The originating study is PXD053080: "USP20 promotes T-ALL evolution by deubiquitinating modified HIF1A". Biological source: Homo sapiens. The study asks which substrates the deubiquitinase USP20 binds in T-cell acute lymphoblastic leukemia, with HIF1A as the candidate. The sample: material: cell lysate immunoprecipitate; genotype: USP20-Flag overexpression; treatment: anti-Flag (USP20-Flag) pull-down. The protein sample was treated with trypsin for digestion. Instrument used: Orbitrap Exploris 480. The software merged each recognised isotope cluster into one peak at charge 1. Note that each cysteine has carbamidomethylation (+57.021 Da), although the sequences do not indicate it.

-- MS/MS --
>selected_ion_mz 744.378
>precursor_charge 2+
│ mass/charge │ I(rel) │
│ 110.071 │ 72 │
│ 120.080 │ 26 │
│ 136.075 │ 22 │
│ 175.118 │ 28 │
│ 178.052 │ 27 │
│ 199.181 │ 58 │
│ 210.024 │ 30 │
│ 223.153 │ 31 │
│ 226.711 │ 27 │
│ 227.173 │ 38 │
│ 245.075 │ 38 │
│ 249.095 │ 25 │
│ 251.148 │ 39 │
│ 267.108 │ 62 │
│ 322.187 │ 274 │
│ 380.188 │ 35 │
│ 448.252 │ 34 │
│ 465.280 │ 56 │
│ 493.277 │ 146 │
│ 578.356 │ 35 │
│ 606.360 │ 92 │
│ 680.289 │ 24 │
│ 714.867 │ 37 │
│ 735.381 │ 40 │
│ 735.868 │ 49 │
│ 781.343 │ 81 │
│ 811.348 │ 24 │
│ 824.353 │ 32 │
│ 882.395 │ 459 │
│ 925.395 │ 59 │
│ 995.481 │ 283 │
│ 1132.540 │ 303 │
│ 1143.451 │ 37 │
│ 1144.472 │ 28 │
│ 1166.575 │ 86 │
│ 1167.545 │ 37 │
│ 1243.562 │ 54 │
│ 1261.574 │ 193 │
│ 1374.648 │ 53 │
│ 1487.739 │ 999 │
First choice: LLEHITTNEDFR
Certainty: near certain
Next best: nothing close
Intensity explained: 88% | Cleavages seen: 9 of 11 | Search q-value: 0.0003 | Protein: Protein phosphatase 1B (PPM1B, O75688) | Position in protein: 75-86 | Species: Homo sapiens
Fragment ions: 1487.739 = precursor, 882.395 = y7, 1132.540 = y9, 995.481 = y8, 322.187 = y2, 1261.574 = y10, 493.277 = b4, 606.360 = b5, 1166.575 = b10, 781.343 = y6, 110.071 = imm(H), 267.108 = internal EH, 199.181 = a2, 465.280 = a4, 1243.562 = y10-H2O, 1374.648 = y11, 735.868 = precursor-NH3++, 735.381 = precursor-H2O++, 251.148 = internal HI, 245.075 = internal ED, 227.173 = b2, 223.153 = internal HI-CO, 175.118 = y1, 120.080 = imm(F), 680.289 = y5